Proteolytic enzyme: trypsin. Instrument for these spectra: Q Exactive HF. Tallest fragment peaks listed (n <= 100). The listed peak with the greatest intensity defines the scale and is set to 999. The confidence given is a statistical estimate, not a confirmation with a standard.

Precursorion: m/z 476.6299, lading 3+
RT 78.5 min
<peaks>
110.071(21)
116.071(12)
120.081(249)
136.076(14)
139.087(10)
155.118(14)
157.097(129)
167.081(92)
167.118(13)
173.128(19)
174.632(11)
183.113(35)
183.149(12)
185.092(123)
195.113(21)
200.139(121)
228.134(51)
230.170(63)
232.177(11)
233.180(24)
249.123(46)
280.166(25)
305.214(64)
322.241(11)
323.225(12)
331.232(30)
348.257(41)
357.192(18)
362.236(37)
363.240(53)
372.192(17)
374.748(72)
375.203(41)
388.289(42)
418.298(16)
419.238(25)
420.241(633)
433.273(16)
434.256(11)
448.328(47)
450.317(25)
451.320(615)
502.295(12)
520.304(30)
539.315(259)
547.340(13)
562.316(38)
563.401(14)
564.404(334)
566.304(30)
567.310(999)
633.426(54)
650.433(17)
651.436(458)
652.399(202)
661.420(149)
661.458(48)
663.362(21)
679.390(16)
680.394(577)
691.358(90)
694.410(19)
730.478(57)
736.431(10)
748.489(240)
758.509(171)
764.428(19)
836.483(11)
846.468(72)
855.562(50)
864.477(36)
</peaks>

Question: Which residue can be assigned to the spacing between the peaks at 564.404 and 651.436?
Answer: The gap amounts to 87.032; the matching residue is serine (S) at residue mass 87.032.

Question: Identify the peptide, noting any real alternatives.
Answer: [+304.2071]-DFLPSLK[+304.2071], 0.99

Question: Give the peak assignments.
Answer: y1 451.320, y2 564.404, y3 651.436, y4 748.489, y4^2+ 374.748, b1 420.241, b2 567.310, b3 680.394, b5 864.477, y3-H2O 633.426, y4-H2O 730.478, b5-H2O 846.468, a2 539.315, a3 652.399, a5 836.483, internal PS-CO 157.097, internal PS-H2O 167.081, internal PS 185.092, imm F 120.081, cleaved tag 305.214

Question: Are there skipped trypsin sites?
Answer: No site was missed.

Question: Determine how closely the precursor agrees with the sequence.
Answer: m/z (calc) = 476.6300; error = -0.2 ppm.

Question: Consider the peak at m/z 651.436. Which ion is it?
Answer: The ion y3 accounts for m/z 651.436: the last 3 residues (SLK), charge 1+.

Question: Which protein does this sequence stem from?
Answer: Solute carrier organic anion transporter family member 1C1 (Slco1c1, Q9EPZ7), residues 345 to 351.